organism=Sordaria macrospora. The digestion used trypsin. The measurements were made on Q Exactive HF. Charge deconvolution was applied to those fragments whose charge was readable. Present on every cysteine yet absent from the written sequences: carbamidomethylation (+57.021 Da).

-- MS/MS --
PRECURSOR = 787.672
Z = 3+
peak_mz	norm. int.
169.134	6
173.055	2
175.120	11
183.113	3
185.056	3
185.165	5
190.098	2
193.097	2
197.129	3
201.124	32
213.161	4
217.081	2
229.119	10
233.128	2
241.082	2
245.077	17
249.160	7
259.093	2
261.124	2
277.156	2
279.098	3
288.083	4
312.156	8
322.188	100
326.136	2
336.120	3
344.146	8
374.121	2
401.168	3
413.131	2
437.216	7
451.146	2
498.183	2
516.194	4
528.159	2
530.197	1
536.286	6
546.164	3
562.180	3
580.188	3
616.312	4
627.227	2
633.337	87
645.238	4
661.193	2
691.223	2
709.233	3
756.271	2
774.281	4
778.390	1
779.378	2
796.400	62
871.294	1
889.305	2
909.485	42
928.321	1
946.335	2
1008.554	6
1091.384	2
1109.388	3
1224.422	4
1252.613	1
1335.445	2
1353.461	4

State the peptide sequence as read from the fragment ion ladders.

The 3+ precursor ion, m/z 787.672, has neutral mass 2359.994 Da.

Stepping through the y ions from the C-terminus, beginning from water plus a proton (19.018):
y1 175.120: +156.102 = R
y2 322.188: +147.068 = F
y3 437.216: +115.028 = D
y4 536.286: +99.070 = V
y5 633.337: +97.051 = P
y6 796.400: +163.063 = Y
y7 909.485: +113.085 = L/I
y8 1008.554: +99.069 = V
y10 1252.613: +244.059 = a gap that could be D + E
The gap from the last y ion to the whole peptide (MH+) is 1108.39, which corresponds to an open gap

b-ion series, N-terminus onward, starting at 1.007 (a proton):
b2 229.119: +228.112 = a gap that could be D + L/I, or E + V, or M + P
b3 344.146: +115.027 = D
b4 401.168: +57.022 = G
b5 516.194: +115.026 = D
b6 645.238: +129.044 = E
b7 774.281: +129.043 = E
b8 889.305: +115.024 = D
b9 946.335: +57.030 = G
b10 1109.388: +163.053 = Y
b11 1224.422: +115.034 = D
b12 1353.461: +129.039 = E

Sequence with mass gaps: {228.112}DGDEEDGYDEVLYPVDFR. L = Leu or Ile.

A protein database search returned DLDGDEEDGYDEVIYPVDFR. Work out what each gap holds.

228.112 Da is DL, whose residues add up to 228.111.
The whole peptide comes to 2359.997 Da, against 2359.994 measured.

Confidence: high, 99%
Peak labels: y1 175.120 | y2 322.188 | y3 437.216 | y4 536.286 | y5 633.337 | y6 796.400 | y7 909.485 | y8 1008.554 | y10 1252.613 | b2 229.119 | b3 344.146 | b4 401.168 | b5 516.194 | b6 645.238 | b7 774.281 | b8 889.305 | b9 946.335 | b10 1109.388 | b11 1224.422 | b12 1353.461 | y5-NH3 616.312 | y6-H2O 778.390 | y6-NH3 779.378 | b3-H2O 326.136 | b5-H2O 498.183 | b6-H2O 627.227 | b7-H2O 756.271 | b8-H2O 871.294 | b9-H2O 928.321 | b10-H2O 1091.384 | b12-H2O 1335.445 | a2 201.124 | internal PV-CO 169.134 | internal DG 173.055 | internal VI-CO 185.165 | internal PV 197.129 | internal VI 213.161 | internal DE-CO 217.081 | internal YP-CO 233.128 | internal EE-H2O 241.082 | internal DE 245.077 | internal IY-CO 249.160 | internal EE 259.093 | internal YP 261.124 | internal IY 277.156 | internal YD 279.098 | internal DGD 288.083 | internal PVD 312.156 | internal DGY 336.120 | internal DEE 374.121 | internal DGYD 451.146